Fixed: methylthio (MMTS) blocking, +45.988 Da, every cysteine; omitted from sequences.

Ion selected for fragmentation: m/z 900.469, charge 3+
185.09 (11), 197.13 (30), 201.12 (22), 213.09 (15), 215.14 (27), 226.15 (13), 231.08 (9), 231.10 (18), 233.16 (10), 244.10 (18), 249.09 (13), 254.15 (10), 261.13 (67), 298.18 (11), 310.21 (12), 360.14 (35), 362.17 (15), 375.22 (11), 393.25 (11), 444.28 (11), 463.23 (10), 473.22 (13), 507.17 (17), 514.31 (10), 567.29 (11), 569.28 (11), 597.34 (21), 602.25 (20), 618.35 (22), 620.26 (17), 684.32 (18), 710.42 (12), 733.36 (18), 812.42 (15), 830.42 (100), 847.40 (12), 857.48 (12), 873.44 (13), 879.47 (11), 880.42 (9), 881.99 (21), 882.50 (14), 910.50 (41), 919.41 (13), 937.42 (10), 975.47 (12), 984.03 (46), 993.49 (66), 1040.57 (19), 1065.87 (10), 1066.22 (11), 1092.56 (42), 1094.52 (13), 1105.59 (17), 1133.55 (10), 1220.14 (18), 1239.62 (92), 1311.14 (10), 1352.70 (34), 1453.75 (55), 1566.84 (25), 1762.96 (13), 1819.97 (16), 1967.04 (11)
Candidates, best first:
- IM[+15.9949]TEEIFGPVLTIFVYPDKDLDK [0.99]
Theoretical neutral mass: 2698.3816 Da
Cleavages seen: 17 of 22
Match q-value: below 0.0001
Neutral mass: 2698.385 Da
Stretches of unproven order: I1-M2, P9-V10, L21-K23
Peak identities: 185.09 internal-PD-CO, 197.13 b2-CH4SO, 213.09 internal-PD, 215.14 internal-LT, 231.08 internal-M[+15.9949]T-H2O, 231.10 internal-TE, 249.09 internal-M[+15.9949]T, 254.15 internal-GPV, 261.13 b2, 298.18 b3-CH4SO, 310.21 internal-PVL, 360.14 internal-TEE, 362.17 b3, 375.22 y3, 473.22 y4-NH3, 507.17 internal-M[+15.9949]TEE, 602.25 b5-H2O, 618.35 y5, 620.26 b5, 684.32 internal-PDKDLD, 733.36 y6, 812.42 y7-H2O, 830.42 y7, 873.44 b8-CH4SO, 880.42 b7, 881.99 y15++, 910.50 y16++, 919.41 b8-H2O, 937.42 b8, 975.47 y8-H2O, 984.03 y17++, 993.49 y8, 1040.57 y18++, 1092.56 y9, 1105.59 b19++, 1133.55 b10, 1220.14 y21++, 1239.62 y10, 1352.70 y11, 1453.75 y12, 1566.84 y13, 1762.96 y15, 1819.97 y16, 1967.04 b17

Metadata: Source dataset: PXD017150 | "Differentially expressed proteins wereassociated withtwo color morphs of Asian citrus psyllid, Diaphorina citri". Sample from Diaphorina citri. Proteins were proteolysed with trypsin. Recorded on Q Exactive.